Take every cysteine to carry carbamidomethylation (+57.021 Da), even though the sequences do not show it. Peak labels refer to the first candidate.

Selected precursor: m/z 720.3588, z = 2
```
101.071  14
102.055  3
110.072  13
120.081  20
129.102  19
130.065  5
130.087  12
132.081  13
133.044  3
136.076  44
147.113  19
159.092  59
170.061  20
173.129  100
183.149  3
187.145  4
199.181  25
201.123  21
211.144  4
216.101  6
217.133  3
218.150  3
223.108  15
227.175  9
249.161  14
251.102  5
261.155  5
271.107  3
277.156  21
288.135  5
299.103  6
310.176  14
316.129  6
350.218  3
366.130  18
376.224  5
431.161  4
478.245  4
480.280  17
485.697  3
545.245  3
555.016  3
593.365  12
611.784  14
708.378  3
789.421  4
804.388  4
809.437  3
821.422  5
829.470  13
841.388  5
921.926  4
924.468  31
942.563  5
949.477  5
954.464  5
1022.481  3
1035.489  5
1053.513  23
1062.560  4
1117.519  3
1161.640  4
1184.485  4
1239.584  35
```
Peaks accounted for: 147.113 -> y1, 310.176 -> y2, 480.280 -> y4, 593.365 -> y5, 809.437 -> y7, 924.468 -> y8, 1053.513 -> y9, 1239.584 -> y10, 201.123 -> b2, 129.102 -> y1-H2O, 130.087 -> y1-NH3, 1035.489 -> y9-H2O, 611.784 -> y10-NH3^2, 173.129 -> a2, 249.161 -> internal LY-CO, 277.156 -> internal LY, 288.135 -> internal WE-CO, 316.129 -> internal WE, 102.055 -> imm E, 136.076 -> imm Y, 159.092 -> imm W
Proposed peptide: TVWEDTDLGLYK
Conf.: 0.99
Molecular formula: C66H98N14O22
Explained intensity: 62%
From protein: E3 ubiquitin-protein ligase UHRF1 (Uhrf1, Q8VDF2)
Protein positions: 121-132
Order not shown by the fragments: T1-V2, T6-D7, G9-L10

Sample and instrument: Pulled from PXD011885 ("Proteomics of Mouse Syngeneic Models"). This sample is of Mus musculus origin. Cleaved with trypsin. Peptides were fragmented with HCD and the spectra were recorded on Q Exactive.